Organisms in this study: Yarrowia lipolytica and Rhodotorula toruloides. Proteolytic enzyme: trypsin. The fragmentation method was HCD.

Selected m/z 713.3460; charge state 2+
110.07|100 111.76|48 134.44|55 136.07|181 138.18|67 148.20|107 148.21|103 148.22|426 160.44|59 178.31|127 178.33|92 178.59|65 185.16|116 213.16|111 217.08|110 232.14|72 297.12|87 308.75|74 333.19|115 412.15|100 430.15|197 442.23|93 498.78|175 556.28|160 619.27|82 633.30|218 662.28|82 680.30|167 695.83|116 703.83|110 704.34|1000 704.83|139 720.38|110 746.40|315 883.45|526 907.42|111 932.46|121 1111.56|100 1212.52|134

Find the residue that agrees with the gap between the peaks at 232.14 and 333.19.
They sit 101.05 apart, and that matches threonine (T) (residue mass 101.05).

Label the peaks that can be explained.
{"y(2)": 232.14, "y(3)": 333.19, "y(5)": 633.30, "y(6)": 746.40, "y(7)": 883.45, "y(7)(2+)": 442.23, "y(8)(2+)": 498.78, "y(9)": 1111.56, "y(9)(2+)": 556.28, "b(4)": 430.15, "b(6)": 680.30, "b(8)": 907.42, "b(3)-H2O": 297.12, "b(4)-H2O": 412.15, "b(6)-H2O": 662.28, "prec-H2O(2+)": 704.34, "prec-NH3(2+)": 704.83, "imm H": 110.07}

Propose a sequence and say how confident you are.
EGQDIHINWTGR
Conf.: 99%
Close rivals: none

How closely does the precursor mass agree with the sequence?
Calc. m/z 713.3471, error -1.6 ppm.

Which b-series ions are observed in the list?
b4, b6 and b8.